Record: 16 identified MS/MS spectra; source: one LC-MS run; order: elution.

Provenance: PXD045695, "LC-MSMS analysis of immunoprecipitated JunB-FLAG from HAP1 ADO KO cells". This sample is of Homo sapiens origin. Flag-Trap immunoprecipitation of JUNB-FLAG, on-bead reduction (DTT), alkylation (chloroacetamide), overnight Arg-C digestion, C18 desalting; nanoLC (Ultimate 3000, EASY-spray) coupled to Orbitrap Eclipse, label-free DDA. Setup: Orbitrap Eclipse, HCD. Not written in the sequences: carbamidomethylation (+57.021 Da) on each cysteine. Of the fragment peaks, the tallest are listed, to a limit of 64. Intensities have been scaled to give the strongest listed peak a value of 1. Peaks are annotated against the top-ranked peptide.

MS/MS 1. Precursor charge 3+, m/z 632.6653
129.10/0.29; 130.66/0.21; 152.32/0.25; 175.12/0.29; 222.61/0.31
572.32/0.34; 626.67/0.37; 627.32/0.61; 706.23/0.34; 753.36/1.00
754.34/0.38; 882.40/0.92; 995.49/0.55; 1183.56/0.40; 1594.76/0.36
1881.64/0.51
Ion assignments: 175.12 y1 +R, 753.36 y6, 882.40 y7 +E, 995.49 y8 +L, 1183.56 y10 +TS, 572.32 b10++, 626.67 p-H2O+++
Peptide: KEKKAQTSLESQFTDR
ID confidence: 0.90
Runners-up: n/a
Modified residues: none
Cleavages seen: 5 of 15
Protein: Thyroid transcription factor 1-associated protein 26 (CCDC59, Q9P031)
Protein positions: 73-88

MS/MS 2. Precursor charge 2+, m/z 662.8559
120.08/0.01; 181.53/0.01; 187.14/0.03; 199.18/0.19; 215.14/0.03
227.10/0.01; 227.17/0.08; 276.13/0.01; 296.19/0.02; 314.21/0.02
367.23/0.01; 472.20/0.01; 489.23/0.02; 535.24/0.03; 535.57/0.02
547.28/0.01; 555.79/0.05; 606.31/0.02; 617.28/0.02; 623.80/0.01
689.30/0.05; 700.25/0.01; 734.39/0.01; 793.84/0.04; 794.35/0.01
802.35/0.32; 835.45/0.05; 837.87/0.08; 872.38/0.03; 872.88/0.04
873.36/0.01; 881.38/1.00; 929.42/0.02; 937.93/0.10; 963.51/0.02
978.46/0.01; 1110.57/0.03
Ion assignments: 606.31 y5, 734.39 y6 +K, 835.45 y7 +T, 963.51 y8 +Q, 1110.57 y9 +F, 555.79 y9++, 215.14 b2 +TL, 547.28 y9-NH3++, 187.14 a2, 120.08 immonium F
Peptide: TLFQTKNSVMR
ID confidence: 0.90
Runners-up: n/a
Modified residues: none
Cleavages seen: 5 of 10
Protein: CTP synthase 1 (CTPS1, P17812)
Protein positions: 455-465

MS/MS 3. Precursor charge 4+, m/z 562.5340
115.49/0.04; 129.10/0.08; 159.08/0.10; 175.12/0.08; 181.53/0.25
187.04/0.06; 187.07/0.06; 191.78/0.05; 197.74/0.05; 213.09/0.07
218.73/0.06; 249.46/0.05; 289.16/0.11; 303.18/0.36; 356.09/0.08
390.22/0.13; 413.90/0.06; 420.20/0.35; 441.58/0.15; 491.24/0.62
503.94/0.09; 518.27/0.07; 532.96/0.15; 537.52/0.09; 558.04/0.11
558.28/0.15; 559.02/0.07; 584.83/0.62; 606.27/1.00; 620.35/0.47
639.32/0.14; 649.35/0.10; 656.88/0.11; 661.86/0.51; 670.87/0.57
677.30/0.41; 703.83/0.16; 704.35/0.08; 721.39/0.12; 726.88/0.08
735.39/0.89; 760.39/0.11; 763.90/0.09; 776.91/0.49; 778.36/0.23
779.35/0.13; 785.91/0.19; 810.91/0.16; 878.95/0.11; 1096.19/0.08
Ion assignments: 175.12 y1 +R, 289.16 y2 +N, 420.20 y3 +M, 491.24 y4 +A, 606.27 y5 +D, 677.30 y6 +A, 778.36 y7 +T, 584.83 b9++, 390.22 b9+++, 620.35 b10++ +A, 413.90 b10+++, 670.87 b11++ +T, 735.39 b12++ +E, 785.91 b13++ +T, 878.95 b15++ +AD, 661.86 b11-H2O++, 726.88 b12-NH3++, 776.91 b13-H2O++, 558.04 p-H2O++++, 558.28 p-NH3++++, 159.08 internal DA-CO, 187.07 internal DA
Peptide: RKLQRELEDATETADAMNR
ID confidence: 0.99
Runners-up: n/a
Modified residues: none
Cleavages seen: 10 of 18
Protein: Myosin-9 (MYH9, P35579)
Protein positions: 1894-1912

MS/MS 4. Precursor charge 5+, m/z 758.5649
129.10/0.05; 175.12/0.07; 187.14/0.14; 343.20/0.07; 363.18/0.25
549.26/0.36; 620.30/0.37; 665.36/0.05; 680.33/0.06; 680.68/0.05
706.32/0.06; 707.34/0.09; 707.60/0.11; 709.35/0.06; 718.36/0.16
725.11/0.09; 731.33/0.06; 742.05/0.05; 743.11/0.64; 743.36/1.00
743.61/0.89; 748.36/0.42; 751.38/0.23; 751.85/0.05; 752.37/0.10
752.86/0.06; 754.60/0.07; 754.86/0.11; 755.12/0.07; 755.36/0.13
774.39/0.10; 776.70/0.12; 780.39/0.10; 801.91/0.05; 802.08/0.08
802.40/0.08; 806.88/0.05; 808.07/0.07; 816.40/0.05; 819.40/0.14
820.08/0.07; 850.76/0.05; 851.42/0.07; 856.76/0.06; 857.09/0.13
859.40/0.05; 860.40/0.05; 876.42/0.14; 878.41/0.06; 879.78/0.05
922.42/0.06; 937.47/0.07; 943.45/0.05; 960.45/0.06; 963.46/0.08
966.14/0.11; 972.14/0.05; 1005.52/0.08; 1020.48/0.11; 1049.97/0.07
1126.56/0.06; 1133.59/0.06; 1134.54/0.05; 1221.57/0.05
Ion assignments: 175.12 y1 +R, 363.18 y3 +GM, 549.26 y4 +W, 620.30 y5 +A, 748.36 y6 +Q, 876.42 y7 +Q, 963.46 y8 +S, 1020.48 y9 +G, 343.20 b3 +TLQ, 1133.59 b10, 680.33 b12++ +PE, 718.36 b19+++, 1126.56 b20++ +V, 751.38 b20+++, 780.39 b21+++ +S, 856.76 b23+++ +TQ, 731.33 y6-NH3, 859.40 y7-NH3, 187.14 a2, 857.09 b23+++ 13C, 860.40 y7-NH3 13C
Peptide: TLQMKACATKPEELSVHNNVSTQSNGSQQAWGMR
ID confidence: 0.90
Runners-up: n/a
Modified residues: only the fixed ones
Cleavages seen: 15 of 33
Protein: Band 4.1-like protein 5 (EPB41L5, Q9HCM4)
Protein positions: 379-412

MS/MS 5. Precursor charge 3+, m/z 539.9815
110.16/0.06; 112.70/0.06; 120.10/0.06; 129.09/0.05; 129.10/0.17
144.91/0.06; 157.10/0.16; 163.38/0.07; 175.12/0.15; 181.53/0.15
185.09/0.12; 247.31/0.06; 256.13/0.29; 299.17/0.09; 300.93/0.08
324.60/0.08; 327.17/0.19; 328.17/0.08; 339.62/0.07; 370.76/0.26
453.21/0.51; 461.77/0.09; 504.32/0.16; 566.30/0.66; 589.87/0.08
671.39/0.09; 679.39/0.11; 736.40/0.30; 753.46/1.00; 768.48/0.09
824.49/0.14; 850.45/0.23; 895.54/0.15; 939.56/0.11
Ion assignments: 175.12 y1 +R, 453.21 y3 +YD, 566.30 y4 +I, 679.39 y5 +L, 736.40 y6 +G, 850.45 y7 +N, 939.56 b9, 461.77 b9-NH3++, 328.17 internal GVNG
Peptide: KLKELGVNGLIYDR
ID confidence: 0.90
Runners-up: n/a
Modified residues: none
Cleavages seen: 6 of 13
Protein: Glycerophosphocholine phosphodiesterase GPCPD1 (GPCPD1, Q9NPB8)
Protein positions: 597-610

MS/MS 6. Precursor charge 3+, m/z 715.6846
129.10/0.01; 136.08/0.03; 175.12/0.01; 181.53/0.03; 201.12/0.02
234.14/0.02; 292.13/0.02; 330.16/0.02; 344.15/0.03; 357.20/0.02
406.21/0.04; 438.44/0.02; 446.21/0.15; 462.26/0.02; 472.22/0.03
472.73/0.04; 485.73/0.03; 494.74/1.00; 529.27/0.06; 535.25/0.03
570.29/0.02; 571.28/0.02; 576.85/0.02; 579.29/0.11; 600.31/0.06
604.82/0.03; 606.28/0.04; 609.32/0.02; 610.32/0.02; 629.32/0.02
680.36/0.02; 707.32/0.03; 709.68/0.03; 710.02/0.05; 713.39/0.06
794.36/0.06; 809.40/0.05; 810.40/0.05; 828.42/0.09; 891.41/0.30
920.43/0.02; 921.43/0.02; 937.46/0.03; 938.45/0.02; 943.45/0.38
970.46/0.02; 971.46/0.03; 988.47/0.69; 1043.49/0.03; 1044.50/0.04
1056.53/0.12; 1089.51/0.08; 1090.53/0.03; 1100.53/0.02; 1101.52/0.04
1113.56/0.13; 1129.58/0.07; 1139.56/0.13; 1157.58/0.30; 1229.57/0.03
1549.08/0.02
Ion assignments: 175.12 y1 +R, 406.21 y4 +SGS, 535.25 y5 +E, 606.28 y6 +A, 794.36 y8 +ST, 891.41 y9 +P, 446.21 y9++, 988.47 y10 +P, 494.74 y10++, 1089.51 y11 +T, 529.27 b5, 600.31 b6 +A, 713.39 b7 +L, 357.20 b7++, 828.42 b8 +D, 943.45 b9 +D, 472.22 b9++, 1056.53 b10 +L, 1157.58 b11 +T, 579.29 b11++, 970.46 y10-H2O, 485.73 y10-H2O++, 810.40 b8-H2O, 1139.56 b11-H2O, 1129.58 a11, 709.68 p-H2O+++, 330.16 internal DLT, 344.15 internal LDD, 971.46 y10-H2O 13C
Peptide: ARSVDALDDLTPPSTAESGSR
ID confidence: 0.99
Runners-up: n/a
Modified residues: none
Cleavages seen: 13 of 20
Protein: Lipolysis-stimulated lipoprotein receptor (LSR, Q86X29)
Protein positions: 491-511

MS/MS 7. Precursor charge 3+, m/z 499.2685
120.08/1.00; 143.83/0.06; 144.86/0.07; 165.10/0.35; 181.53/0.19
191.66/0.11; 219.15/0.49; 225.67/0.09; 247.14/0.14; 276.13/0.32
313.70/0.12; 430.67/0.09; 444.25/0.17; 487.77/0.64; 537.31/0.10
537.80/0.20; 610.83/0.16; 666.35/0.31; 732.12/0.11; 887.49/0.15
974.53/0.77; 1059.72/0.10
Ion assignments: 887.49 y8, 444.25 y8++, 974.53 y9 +S, 487.77 y9++, 537.31 y10++ +V, 610.83 y11++ +F, 276.13 b2 +FQ, 313.70 y5-H2O++, 666.35 y12-NH3++, 219.15 internal FV-CO, 247.14 internal FV, 120.08 immonium F
Peptide: FQFVSGADEKVLR
ID confidence: 0.90
Runners-up: n/a
Modified residues: none
Cleavages seen: 4 of 12
Protein: Elongator complex protein 2 (ELP2, Q6IA86)
Protein positions: 450-462

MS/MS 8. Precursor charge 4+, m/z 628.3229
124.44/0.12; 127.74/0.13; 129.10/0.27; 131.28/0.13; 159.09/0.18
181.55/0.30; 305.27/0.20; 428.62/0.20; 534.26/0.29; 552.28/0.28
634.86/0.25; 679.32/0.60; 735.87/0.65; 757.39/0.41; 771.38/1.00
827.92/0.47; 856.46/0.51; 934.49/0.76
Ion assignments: 534.26 y5, 679.32 y12++, 735.87 y13++ +L, 771.38 y14++ +A, 827.92 y15++ +L, 552.28 y15+++, 934.49 y18++ +GGV, 757.39 b9, 856.46 b10 +V
Peptide: DKGSAALGGVLALAERSNHEGSSQR
ID confidence: 0.90
Runners-up: n/a
Modified residues: none
Cleavages seen: 7 of 24
Protein: Mitotic-spindle organizing protein 2A (MZT2A, Q6P582)
Protein positions: 109-133

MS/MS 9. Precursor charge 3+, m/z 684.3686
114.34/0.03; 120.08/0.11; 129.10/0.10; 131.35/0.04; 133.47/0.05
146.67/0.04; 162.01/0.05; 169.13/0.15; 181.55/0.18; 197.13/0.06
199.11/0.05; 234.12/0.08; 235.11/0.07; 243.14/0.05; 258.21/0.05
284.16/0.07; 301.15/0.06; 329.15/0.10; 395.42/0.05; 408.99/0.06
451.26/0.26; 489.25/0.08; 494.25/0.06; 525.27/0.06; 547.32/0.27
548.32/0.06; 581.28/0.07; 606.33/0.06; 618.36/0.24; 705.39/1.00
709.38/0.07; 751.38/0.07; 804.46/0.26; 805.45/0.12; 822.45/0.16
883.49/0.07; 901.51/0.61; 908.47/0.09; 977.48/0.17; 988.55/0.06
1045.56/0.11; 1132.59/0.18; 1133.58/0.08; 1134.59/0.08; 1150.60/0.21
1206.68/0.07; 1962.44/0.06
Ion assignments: 547.32 y5, 618.36 y6 +A, 705.39 y7 +S, 804.46 y8 +V, 901.51 y9 +P, 451.26 y9++, 988.55 y10 +S, 1045.56 y11 +G, 1132.59 y12 +S, 822.45 b7, 1150.60 b11, 169.13 internal PV-CO, 197.13 internal PV, 284.16 internal SPV, 329.15 internal PSGS, 525.27 internal PSGSPV, 120.08 immonium F
Peptide: LKTFANFPSGSPVSASTLAR
ID confidence: 0.90
Runners-up: n/a
Modified residues: none
Cleavages seen: 9 of 19
Protein: E3 ubiquitin-protein ligase XIAP (XIAP, P98170)
Protein positions: 30-49

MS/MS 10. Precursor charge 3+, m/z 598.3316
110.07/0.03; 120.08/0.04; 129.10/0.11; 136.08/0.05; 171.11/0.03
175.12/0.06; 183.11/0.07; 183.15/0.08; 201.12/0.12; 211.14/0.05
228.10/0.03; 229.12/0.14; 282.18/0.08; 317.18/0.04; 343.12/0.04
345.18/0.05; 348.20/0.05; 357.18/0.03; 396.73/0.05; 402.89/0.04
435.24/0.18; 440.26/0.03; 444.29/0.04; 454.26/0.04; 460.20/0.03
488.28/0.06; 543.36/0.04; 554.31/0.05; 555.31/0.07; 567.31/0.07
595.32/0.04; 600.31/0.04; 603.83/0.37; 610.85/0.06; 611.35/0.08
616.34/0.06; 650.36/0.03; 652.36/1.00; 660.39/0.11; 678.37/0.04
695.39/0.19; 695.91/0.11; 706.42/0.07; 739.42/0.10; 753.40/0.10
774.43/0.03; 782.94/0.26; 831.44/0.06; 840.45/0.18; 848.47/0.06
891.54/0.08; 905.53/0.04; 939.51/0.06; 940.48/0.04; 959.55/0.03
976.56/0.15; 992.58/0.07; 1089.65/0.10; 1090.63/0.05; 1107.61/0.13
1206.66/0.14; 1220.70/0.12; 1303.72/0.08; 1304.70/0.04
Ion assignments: 175.12 y1 +R, 444.29 y4 +GLV, 543.36 y5 +V, 706.42 y6 +Y, 891.54 y8 +GK, 992.58 y9 +T, 1107.61 y10 +D, 554.31 y10++, 1220.70 y11 +L, 610.85 y11++, 660.39 y12++ +V, 695.91 y13++ +A, 739.42 y14++ +S, 782.94 y15++ +S, 840.45 y16++ +D, 229.12 b2 +LD, 488.28 y9-NH3++, 774.43 y15-NH3++, 831.44 y16-H2O++, 201.12 a2, 345.18 internal SSAV, 136.08 immonium Y, 611.35 y11++ 13C
Peptide: LDSSAVLDTGKYVGLVR
ID confidence: 0.99
Runners-up: n/a
Modified residues: none
Cleavages seen: 13 of 16
Protein: Leucine-rich PPR motif-containing protein, mitochondrial (LRPPRC, P42704)
Protein positions: 740-756
Likely also present: KPPMLQPLALPPGLSVHQALER (4+), giving 616.34 y5, 695.39 b6, 753.40 y6, 905.53 b8, 976.56 b9, 1089.65 b10, 1206.66 y11

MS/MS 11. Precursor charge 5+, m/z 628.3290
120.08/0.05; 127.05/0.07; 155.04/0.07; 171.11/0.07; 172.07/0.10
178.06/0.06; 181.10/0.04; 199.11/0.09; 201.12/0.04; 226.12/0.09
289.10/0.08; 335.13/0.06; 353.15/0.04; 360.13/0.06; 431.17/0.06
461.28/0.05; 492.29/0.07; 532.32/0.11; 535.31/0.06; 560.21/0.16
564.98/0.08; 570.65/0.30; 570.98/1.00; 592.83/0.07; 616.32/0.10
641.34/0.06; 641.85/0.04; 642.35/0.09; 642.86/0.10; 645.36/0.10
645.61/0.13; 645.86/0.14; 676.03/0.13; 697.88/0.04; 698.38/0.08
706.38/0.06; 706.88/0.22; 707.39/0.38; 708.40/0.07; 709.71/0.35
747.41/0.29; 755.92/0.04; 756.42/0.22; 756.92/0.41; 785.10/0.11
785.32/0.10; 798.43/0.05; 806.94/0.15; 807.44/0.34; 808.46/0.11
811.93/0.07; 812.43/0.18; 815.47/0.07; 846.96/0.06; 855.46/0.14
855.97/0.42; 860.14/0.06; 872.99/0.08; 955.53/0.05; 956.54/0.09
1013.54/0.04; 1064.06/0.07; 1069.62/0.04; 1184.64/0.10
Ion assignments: 461.28 y4, 532.32 y5 +A, 815.47 y14++, 872.99 y15++ +D, 1013.54 y18++ +GSH, 676.03 y18+++, 1064.06 y19++ +T, 709.71 y19+++, 747.41 y20+++ +I, 785.10 y21+++ +I, 860.14 y23+++ +PQ, 289.10 b2 +CQ, 360.13 b3 +A, 431.17 b4 +A, 560.21 b5 +E, 785.32 b7 +PQ
Peptide: CQAAEPQIITGSHDTTIRLWDLVAGKTR
ID confidence: 0.90
Runners-up: n/a
Modified residues: only the fixed ones
Cleavages seen: 12 of 27
Protein: Pleiotropic regulator 1 (PLRG1, O43660)
Protein positions: 338-365

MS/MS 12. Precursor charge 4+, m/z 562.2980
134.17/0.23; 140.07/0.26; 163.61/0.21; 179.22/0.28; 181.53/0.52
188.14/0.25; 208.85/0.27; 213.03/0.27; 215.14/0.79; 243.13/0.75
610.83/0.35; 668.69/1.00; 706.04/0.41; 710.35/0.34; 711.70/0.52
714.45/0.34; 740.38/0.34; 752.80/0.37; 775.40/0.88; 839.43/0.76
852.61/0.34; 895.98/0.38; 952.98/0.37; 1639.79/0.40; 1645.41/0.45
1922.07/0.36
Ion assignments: 775.40 y13++, 839.43 y14++ +Q, 895.98 y15++ +L, 952.98 y16++ +N, 668.69 y17+++ +V, 711.70 y18+++ +E, 243.13 b2 +LE, 215.14 a2
Peptide: LEVNLQAMKAQFERDLQGR
ID confidence: 0.90
Runners-up: n/a
Modified residues: none
Cleavages seen: 6 of 18
Protein: Myosin-9 (MYH9, P35579)
Protein positions: 1558-1576

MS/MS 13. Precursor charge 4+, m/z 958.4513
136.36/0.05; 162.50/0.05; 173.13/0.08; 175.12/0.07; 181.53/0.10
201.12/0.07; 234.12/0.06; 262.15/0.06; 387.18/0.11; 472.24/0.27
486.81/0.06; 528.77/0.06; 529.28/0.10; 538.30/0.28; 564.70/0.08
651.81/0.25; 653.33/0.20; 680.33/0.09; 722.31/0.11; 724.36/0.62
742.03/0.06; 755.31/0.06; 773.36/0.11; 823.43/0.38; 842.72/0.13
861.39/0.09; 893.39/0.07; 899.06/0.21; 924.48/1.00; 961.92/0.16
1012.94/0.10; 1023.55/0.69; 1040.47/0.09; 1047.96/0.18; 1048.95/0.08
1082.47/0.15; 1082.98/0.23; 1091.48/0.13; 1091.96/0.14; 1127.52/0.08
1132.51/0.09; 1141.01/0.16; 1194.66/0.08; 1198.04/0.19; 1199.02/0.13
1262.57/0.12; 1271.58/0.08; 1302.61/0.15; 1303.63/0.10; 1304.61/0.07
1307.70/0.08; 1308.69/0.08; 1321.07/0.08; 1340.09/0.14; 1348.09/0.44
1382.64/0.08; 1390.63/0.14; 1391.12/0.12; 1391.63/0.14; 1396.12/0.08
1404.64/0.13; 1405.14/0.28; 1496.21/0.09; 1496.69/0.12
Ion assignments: 175.12 y1 +R, 262.15 y2 +S, 538.30 y4 +YI, 653.33 y5 +D, 724.36 y6 +A, 823.43 y7 +V, 924.48 y8 +T, 1023.55 y9 +V, 1307.70 y12 +NGL, 773.36 b6, 387.18 b6++, 472.24 b8++ +AV, 528.77 b9++ +L, 1302.61 b11 +MD, 651.81 b11++, 680.33 b12++ +G, 961.92 b17++, 1047.96 b19++ +TA, 1091.48 b20++ +S, 1141.01 b21++ +V, 1198.04 b22++ +N, 1262.57 b23++ +E, 1348.09 b25++ +NG, 899.06 b25+++, 1404.64 b26++ +L, 1082.47 b20-H2O++, 1082.98 b20-NH3++, 1132.51 b21-NH3++, 1396.12 b26-NH3++, 173.13 internal VT-CO, 201.12 internal VT, 1405.14 b26++ 13C
Peptide: RRTDEDAVLMDGMTESDTASVNENGLVTVADYISR
ID confidence: 0.99
Runners-up: n/a
Modified residues: none
Cleavages seen: 20 of 34
Protein: RNA-binding protein FXR1 (FXR1, P51114)
Protein positions: 509-543

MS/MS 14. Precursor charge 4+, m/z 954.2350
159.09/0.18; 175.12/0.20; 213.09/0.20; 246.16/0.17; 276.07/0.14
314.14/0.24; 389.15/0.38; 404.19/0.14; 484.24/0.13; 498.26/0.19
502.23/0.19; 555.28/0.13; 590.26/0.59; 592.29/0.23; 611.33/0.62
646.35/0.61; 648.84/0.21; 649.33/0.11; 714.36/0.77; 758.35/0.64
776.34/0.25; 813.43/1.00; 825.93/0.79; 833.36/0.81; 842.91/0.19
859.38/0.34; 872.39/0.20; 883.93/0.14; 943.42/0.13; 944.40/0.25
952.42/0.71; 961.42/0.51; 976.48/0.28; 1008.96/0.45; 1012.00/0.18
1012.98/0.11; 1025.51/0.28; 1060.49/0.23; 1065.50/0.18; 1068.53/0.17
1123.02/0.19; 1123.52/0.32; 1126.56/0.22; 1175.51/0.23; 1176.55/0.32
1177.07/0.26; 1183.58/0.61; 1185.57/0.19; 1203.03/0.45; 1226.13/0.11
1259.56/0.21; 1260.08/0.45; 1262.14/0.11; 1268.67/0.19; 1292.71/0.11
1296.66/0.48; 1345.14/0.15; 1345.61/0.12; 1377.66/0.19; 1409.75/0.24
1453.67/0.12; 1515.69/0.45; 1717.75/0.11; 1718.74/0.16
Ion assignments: 175.12 y1 +R, 246.16 y2 +A, 646.35 y12++, 825.93 y15++ +PFD, 976.48 y17++ +WD, 1012.00 y18++ +A, 1068.53 y19++ +L, 1176.55 y21++ +TD, 1226.13 y22++ +V, 498.26 b5, 611.33 b6 +L, 1292.71 b13, 314.14 internal PDT, 159.09 immonium W
Peptide: LPDTALPTLQNGAAVTDLAWDPFDPHRLAVAGEDAR
ID confidence: 0.90
Runners-up: n/a
Modified residues: none
Cleavages seen: 12 of 35
Protein: Coronin-7 (CORO7, P57737)
Protein positions: 533-568
Likely also present: IMRPTDVPDTGLLCDLLWSDPDKDVQGWGENDR (4+), giving 404.19 y3, 590.26 y5, 714.36 b6, 776.34 y6, 813.43 b7, 833.36 y7, 961.42 y8, 1025.51 b9, 1060.49 y9, 1126.56 b10, 1175.51 y10, 1183.58 b11, 1296.66 b12, 1409.75 b13, 1515.69 y13, 1717.75 y15

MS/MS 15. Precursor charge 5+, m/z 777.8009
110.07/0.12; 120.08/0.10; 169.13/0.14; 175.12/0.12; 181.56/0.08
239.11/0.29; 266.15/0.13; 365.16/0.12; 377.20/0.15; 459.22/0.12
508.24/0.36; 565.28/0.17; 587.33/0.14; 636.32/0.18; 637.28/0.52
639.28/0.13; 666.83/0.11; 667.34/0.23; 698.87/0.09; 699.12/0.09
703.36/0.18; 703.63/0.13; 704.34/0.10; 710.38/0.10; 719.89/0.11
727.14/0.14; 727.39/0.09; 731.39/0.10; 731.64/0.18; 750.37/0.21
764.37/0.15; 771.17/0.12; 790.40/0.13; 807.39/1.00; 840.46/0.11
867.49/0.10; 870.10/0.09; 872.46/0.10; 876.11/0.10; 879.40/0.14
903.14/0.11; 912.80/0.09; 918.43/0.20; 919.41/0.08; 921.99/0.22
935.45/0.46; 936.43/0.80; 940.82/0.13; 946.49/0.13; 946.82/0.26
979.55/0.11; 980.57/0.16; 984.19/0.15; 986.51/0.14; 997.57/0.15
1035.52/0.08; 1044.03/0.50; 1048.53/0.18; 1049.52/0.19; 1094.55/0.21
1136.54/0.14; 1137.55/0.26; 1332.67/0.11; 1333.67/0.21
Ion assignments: 175.12 y1 +R, 377.20 y3 +MA, 508.24 y4 +M, 637.28 y5 +E, 750.37 y6 +L, 807.39 y7 +G, 935.45 y8 +Q, 1048.53 y9 +L, 239.11 b2 +HT, 946.49 b25+++, 984.19 b26+++ +L, 918.43 y8-NH3, 459.22 y8-H2O++, 110.07 immonium H, 946.82 b25+++ 13C
Peptide: HTIASGVDCGLLKQMKELEQEKEVLLQGLEMMAR
ID confidence: 0.90
Runners-up: n/a
Modified residues: only the fixed ones
Cleavages seen: 9 of 33
Protein: Suppressor APC domain-containing protein 2 (SAPCD2, Q86UD0)
Protein positions: 218-251

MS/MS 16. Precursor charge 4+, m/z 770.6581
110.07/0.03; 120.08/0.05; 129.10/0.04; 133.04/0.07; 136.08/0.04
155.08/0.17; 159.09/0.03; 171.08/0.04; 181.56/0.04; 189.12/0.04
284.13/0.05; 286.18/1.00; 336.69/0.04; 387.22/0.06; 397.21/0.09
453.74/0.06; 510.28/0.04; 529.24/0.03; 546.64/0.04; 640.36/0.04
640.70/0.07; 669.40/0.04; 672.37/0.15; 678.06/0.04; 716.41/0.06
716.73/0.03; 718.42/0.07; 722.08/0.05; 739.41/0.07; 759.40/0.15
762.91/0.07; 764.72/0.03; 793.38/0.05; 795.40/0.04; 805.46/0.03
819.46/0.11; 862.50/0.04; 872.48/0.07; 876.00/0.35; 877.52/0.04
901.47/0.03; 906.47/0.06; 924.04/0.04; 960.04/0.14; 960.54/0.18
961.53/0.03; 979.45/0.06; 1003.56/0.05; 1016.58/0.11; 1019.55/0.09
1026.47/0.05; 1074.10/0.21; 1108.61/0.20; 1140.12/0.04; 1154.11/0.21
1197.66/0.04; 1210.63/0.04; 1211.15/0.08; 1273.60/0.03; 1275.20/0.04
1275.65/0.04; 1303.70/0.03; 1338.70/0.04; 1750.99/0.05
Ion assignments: 189.12 y2 +GL, 286.18 y3 +P, 387.22 y4 +T, 793.38 b7, 906.47 b8 +I, 453.74 b8++, 1019.55 b9 +L, 510.28 b9++, 762.91 b14++, 819.46 b15++ +L, 546.64 b15+++, 1750.99 b16 +L, 876.00 b16++, 960.04 b18++ +PA, 640.36 b18+++, 1016.58 b19++ +L, 678.06 b19+++, 1074.10 b20++ +D, 716.41 b20+++, 1154.11 b21++ +C, 1303.70 b24++ +LEG, 284.13 b3-H2O, 155.08 internal PG, 397.21 internal PALD, 718.42 internal PKEHIL, 110.07 immonium H, 133.04 immonium C(cam), 640.70 b18+++ 13C, 960.54 b18++ 13C
Peptide: DSVPKEHILPSLAHLLPALDCLEGSTPGL
ID confidence: 0.99
Runners-up: n/a
Modified residues: only the fixed ones
Cleavages seen: 14 of 28
Protein: Haloacid dehalogenase-like hydrolase domain-containing protein 3 (HDHD3, Q9BSH5)
Protein positions: 223-251